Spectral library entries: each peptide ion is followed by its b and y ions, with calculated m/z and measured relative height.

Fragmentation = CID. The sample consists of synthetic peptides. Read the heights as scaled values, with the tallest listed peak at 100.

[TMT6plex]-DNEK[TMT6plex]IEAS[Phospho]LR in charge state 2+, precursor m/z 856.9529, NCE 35
mz=288.203; intensity=23; label=y(2)
mz=328.144; intensity=5; label=y(5)++
mz=345.197; intensity=88; label=b(1)
mz=384.686; intensity=4; label=y(6)++
mz=455.201; intensity=14; label=y(3)
mz=459.240; intensity=59; label=b(2)
mz=526.238; intensity=14; label=y(4)
mz=529.816; intensity=7; label=b(5)++
mz=563.315; intensity=3; label=y(7)++
mz=588.283; intensity=52; label=b(3)
mz=594.337; intensity=40; label=b(6)++
mz=629.856; intensity=50; label=b(7)++
mz=655.281; intensity=13; label=y(5)
mz=684.858; intensity=52; label=y(9)++
mz=713.355; intensity=10; label=b(8)++
mz=768.365; intensity=30; label=y(6)
mz=769.897; intensity=10; label=b(9)++
mz=945.541; intensity=30; label=b(4)
mz=1058.625; intensity=34; label=b(5)
mz=1125.623; intensity=19; label=y(7)
mz=1187.667; intensity=100; label=b(6)
mz=1254.666; intensity=6; label=y(8)
mz=1258.704; intensity=29; label=b(7)
mz=1368.709; intensity=41; label=y(9)
mz=1425.703; intensity=5; label=b(8)
mz=1538.787; intensity=7; label=b(9)

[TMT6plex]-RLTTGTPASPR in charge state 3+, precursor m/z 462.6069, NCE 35
mz=175.119; intensity=11; label=y(1)
mz=193.639; intensity=7; label=b(1)++
mz=264.150; intensity=41; label=y(5)++
mz=272.172; intensity=9; label=y(2)
mz=300.705; intensity=5; label=b(3)++
mz=351.229; intensity=5; label=b(4)++
mz=359.204; intensity=16; label=y(3)
mz=379.740; intensity=11; label=b(5)++
mz=386.271; intensity=5; label=b(1)
mz=430.241; intensity=75; label=y(4)
mz=444.233; intensity=5; label=y(9)++
mz=478.790; intensity=5; label=b(7)++
mz=500.775; intensity=11; label=y(10)++
mz=514.309; intensity=23; label=b(8)++
mz=527.294; intensity=100; label=y(5)
mz=557.825; intensity=77; label=b(9)++
mz=600.403; intensity=2; label=b(3)
mz=606.351; intensity=16; label=b(10)++
mz=628.341; intensity=7; label=y(6)
mz=685.363; intensity=14; label=y(7)
mz=758.472; intensity=2; label=b(5)
mz=786.410; intensity=5; label=y(8)
mz=859.520; intensity=9; label=b(6)
mz=887.458; intensity=2; label=y(9)

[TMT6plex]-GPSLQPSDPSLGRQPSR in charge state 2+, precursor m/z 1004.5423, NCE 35
mz=471.276; intensity=8; label=b(3)
mz=487.262; intensity=2; label=y(4)
mz=556.794; intensity=1; label=y(10)++
mz=584.361; intensity=17; label=b(4)
mz=700.385; intensity=2; label=y(6)
mz=712.419; intensity=50; label=b(5)
mz=712.866; intensity=11; label=y(13)++
mz=761.415; intensity=1; label=b(13)++
mz=825.444; intensity=1; label=b(14)++
mz=861.450; intensity=1; label=y(16)++
mz=896.504; intensity=5; label=b(7)
mz=917.486; intensity=2; label=b(16)++
mz=997.554; intensity=39; label=y(9)
mz=1011.531; intensity=100; label=b(8)
mz=1296.666; intensity=3; label=y(12)
mz=1521.822; intensity=2; label=b(13)
mz=1649.881; intensity=1; label=b(14)
mz=1833.966; intensity=1; label=b(16)

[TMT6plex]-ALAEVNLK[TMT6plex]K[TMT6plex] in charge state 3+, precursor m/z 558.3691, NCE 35
mz=188.642; intensity=3; label=y(1)++
mz=301.207; intensity=26; label=b(1)
mz=367.270; intensity=11; label=y(2)++
mz=376.276; intensity=33; label=y(1)
mz=414.291; intensity=25; label=b(2)
mz=423.812; intensity=26; label=y(3)++
mz=480.834; intensity=32; label=y(4)++
mz=485.328; intensity=18; label=b(3)
mz=530.368; intensity=100; label=y(5)++
mz=594.889; intensity=14; label=y(6)++
mz=614.371; intensity=49; label=b(4)
mz=630.408; intensity=31; label=y(7)++
mz=649.416; intensity=27; label=b(8)++
mz=686.950; intensity=47; label=y(8)++
mz=713.440; intensity=20; label=b(5)
mz=733.534; intensity=13; label=y(2)
mz=827.482; intensity=15; label=b(6)
mz=846.618; intensity=5; label=y(3)
mz=940.567; intensity=6; label=b(7)
mz=960.661; intensity=8; label=y(4)
mz=1059.729; intensity=3; label=y(5)
mz=1188.772; intensity=1; label=y(6)

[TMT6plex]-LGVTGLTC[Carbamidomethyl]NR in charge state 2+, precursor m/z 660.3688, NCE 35
mz=289.162; intensity=3; label=y(2)
mz=343.254; intensity=31; label=b(1)
mz=400.276; intensity=38; label=b(2)
mz=449.193; intensity=5; label=y(3)
mz=489.245; intensity=1; label=y(9)++
mz=499.344; intensity=46; label=b(3)
mz=550.240; intensity=12; label=y(4)
mz=600.392; intensity=29; label=b(4)
mz=720.346; intensity=30; label=y(6)
mz=770.497; intensity=43; label=b(6)
mz=821.393; intensity=66; label=y(7)
mz=871.545; intensity=28; label=b(7)
mz=920.462; intensity=15; label=y(8)
mz=977.483; intensity=100; label=y(9)
mz=1031.576; intensity=8; label=b(8)
mz=1145.619; intensity=20; label=b(9)

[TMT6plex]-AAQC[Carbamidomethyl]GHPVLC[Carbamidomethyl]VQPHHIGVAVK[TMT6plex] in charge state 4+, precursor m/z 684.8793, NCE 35
mz=301.207; intensity=3; label=b(1)
mz=372.244; intensity=4; label=b(2)
mz=376.276; intensity=16; label=y(1)
mz=427.711; intensity=35; label=b(6)++
mz=471.956; intensity=4; label=y(11)+++
mz=475.344; intensity=13; label=y(2)
mz=476.237; intensity=20; label=b(7)++
mz=500.303; intensity=4; label=b(3)
mz=525.299; intensity=1; label=y(12)+++
mz=525.771; intensity=15; label=b(8)++
mz=545.340; intensity=3; label=y(8)++
mz=546.381; intensity=20; label=y(3)
mz=562.994; intensity=2; label=y(13)+++
mz=582.313; intensity=12; label=b(9)++
mz=593.867; intensity=8; label=y(9)++
mz=596.017; intensity=23; label=y(14)+++
mz=628.368; intensity=36; label=y(15)+++
mz=641.321; intensity=100; label=b(15)+++
mz=645.450; intensity=10; label=y(4)
mz=657.896; intensity=9; label=y(10)++
mz=660.334; intensity=9; label=b(4)
mz=662.329; intensity=18; label=b(10)++
mz=674.054; intensity=3; label=y(16)+++
mz=679.015; intensity=1; label=b(16)+++
mz=698.023; intensity=19; label=b(17)+++
mz=702.471; intensity=57; label=y(5)
mz=707.430; intensity=4; label=y(11)++
mz=711.863; intensity=7; label=b(11)++
mz=717.355; intensity=16; label=b(5)
mz=731.045; intensity=20; label=b(18)+++
mz=746.405; intensity=2; label=y(18)+++
mz=754.724; intensity=24; label=b(19)+++
mz=775.892; intensity=37; label=b(12)++
mz=787.445; intensity=17; label=y(12)++
mz=789.091; intensity=2; label=y(19)+++
mz=812.770; intensity=2; label=y(20)+++
mz=815.555; intensity=25; label=y(6)
mz=824.418; intensity=2; label=b(13)++
mz=843.987; intensity=12; label=y(13)++
mz=854.414; intensity=26; label=b(6)
mz=892.948; intensity=33; label=b(14)++
mz=893.522; intensity=12; label=y(14)++
mz=942.048; intensity=71; label=y(15)++
mz=952.614; intensity=5; label=y(7)
mz=961.477; intensity=2; label=b(15)++
mz=1181.117; intensity=1; label=b(20)++
mz=1186.726; intensity=3; label=y(9)
mz=1550.777; intensity=1; label=b(12)

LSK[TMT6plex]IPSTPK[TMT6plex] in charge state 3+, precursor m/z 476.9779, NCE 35
mz=201.123; intensity=3; label=b(2)
mz=237.168; intensity=14; label=y(2)++
mz=279.694; intensity=10; label=b(3)++
mz=287.692; intensity=6; label=y(3)++
mz=331.208; intensity=1; label=y(4)++
mz=336.236; intensity=16; label=b(4)++
mz=376.276; intensity=19; label=y(1)
mz=379.734; intensity=98; label=y(5)++
mz=384.763; intensity=15; label=b(5)++
mz=428.279; intensity=12; label=b(6)++
mz=436.276; intensity=5; label=y(6)++
mz=473.328; intensity=23; label=y(2)
mz=527.329; intensity=1; label=b(8)++
mz=558.381; intensity=70; label=b(3)
mz=574.376; intensity=14; label=y(3)
mz=614.905; intensity=5; label=y(7)++
mz=661.408; intensity=13; label=y(4)
mz=671.465; intensity=100; label=b(4)
mz=758.461; intensity=90; label=y(5)
mz=855.550; intensity=1; label=b(6)
mz=956.598; intensity=3; label=b(7)

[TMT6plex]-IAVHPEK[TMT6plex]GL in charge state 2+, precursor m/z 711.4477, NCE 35
mz=343.254; intensity=18; label=b(1)
mz=386.742; intensity=4; label=y(5)++
mz=414.291; intensity=40; label=b(2)
mz=455.271; intensity=3; label=y(6)++
mz=513.360; intensity=57; label=b(3)
mz=540.324; intensity=4; label=y(8)++
mz=546.381; intensity=22; label=y(3)
mz=617.390; intensity=12; label=b(7)++
mz=645.900; intensity=7; label=b(8)++
mz=650.419; intensity=53; label=b(4)
mz=675.424; intensity=10; label=y(4)
mz=772.477; intensity=100; label=y(5)
mz=876.514; intensity=10; label=b(6)
mz=909.536; intensity=38; label=y(6)
mz=1008.604; intensity=15; label=y(7)
mz=1079.641; intensity=24; label=y(8)

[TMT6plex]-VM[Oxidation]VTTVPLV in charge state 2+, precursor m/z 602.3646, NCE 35
mz=231.170; intensity=1; label=y(2)
mz=328.223; intensity=57; label=y(3)
mz=329.239; intensity=10; label=b(1)
mz=528.339; intensity=1; label=y(5)
mz=777.438; intensity=1; label=b(5)
mz=875.491; intensity=6; label=y(8)
mz=876.506; intensity=100; label=b(6)